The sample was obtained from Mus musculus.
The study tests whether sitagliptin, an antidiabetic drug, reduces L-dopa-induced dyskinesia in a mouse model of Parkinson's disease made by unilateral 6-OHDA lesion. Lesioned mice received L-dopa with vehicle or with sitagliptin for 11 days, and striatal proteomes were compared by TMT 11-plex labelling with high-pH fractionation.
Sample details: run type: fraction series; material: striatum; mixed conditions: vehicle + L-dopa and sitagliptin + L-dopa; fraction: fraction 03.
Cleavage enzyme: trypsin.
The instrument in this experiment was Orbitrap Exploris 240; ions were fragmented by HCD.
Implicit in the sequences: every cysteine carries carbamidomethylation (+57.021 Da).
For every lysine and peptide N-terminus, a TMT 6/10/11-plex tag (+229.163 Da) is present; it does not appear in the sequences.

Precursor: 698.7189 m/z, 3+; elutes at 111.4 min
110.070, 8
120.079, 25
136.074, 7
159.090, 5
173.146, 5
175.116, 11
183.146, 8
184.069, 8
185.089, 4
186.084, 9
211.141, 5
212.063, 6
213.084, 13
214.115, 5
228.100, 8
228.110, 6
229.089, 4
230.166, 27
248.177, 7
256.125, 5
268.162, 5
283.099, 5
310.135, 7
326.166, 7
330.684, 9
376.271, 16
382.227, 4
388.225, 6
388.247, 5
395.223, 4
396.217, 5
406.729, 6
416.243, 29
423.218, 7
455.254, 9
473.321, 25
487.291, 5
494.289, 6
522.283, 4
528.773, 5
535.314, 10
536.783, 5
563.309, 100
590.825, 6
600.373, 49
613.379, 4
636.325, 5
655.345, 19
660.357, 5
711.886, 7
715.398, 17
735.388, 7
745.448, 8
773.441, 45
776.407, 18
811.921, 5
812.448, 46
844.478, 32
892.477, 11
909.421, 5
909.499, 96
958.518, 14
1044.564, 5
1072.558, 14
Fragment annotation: 120.079 [F immonium]; 159.090 [W immonium]; 175.116 [y1]; 183.146 [internal PL-CO]; 185.089 [internal PD-CO]; 186.084 [internal AN]; 211.141 [internal PL]; 213.084 [internal PD]; 214.115 [internal VN]; 229.089 [internal NN]; 230.166 [cleaved tag]; 310.135 [internal PPD]; 326.166 [internal PDL]; 388.225 [y3]; 388.247 [a1]; 396.217 [internal PLAN]; 406.729 [y7 2+]; 416.243 [b1]; 423.218 [internal LPPD]; 455.254 [y8 2+]; 487.291 [y4]; 522.283 [internal PPDLV]; 535.314 [a2]; 563.309 [b2]; 600.373 [y5]; 636.325 [internal PPDLVN]; 660.357 [b3]; 715.398 [y6]; 745.448 [a4]; 773.441 [b4]; 812.448 [y7]; 844.478 [b5]; 892.477 [y8-NH3]; 909.499 [y8]; 958.518 [b6]; 1044.564 [a7]; 1072.558 [b7]
Plausible peptides:
1) WFPLANNLPPDLVNVR (very high)
Modifications: only the fixed ones | Chemical formula: C96[13C]4H153N24[15N]O24 | Theoretical neutral mass: 2093.1625 Da | Intensity explained: 75% | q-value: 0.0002 | Species: Mus musculus | Measured neutral mass: 2093.135 Da | Order taken from the database: N14-V15